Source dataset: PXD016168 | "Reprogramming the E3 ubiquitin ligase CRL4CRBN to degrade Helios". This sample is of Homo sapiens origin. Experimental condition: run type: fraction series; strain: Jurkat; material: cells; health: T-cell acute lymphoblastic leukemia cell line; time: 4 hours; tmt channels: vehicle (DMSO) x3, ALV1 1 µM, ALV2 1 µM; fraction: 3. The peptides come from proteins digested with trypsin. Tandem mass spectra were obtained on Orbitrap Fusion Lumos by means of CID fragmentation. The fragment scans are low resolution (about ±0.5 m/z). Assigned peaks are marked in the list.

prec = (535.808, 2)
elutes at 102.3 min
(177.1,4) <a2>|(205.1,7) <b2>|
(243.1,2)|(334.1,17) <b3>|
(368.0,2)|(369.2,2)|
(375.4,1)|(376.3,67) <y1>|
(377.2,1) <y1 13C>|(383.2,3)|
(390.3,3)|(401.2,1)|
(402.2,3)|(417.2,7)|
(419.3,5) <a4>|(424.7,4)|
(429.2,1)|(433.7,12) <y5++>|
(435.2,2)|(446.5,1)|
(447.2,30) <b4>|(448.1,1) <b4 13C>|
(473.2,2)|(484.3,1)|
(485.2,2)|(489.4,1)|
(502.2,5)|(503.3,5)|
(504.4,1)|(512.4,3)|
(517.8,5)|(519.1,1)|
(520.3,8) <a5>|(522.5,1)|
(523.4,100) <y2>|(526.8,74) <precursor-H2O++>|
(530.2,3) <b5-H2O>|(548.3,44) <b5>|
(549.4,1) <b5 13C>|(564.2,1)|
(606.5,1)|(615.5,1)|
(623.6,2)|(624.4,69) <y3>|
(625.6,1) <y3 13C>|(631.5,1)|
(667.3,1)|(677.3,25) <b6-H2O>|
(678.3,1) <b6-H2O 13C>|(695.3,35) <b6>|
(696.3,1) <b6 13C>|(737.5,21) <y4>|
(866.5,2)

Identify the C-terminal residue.
K, that is, lysine.

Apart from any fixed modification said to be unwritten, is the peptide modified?
Affirmative: a TMT 6/10/11-plex tag on K7.

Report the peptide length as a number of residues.
7 residues in total.

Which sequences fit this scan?
GFELTFK[+229.1629] - firm

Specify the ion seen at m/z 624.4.
m/z 624.4 represents y3, namely the last 3 residues (TFK), charge 1+.

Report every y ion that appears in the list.
y1, y2, y3, y4 and y5.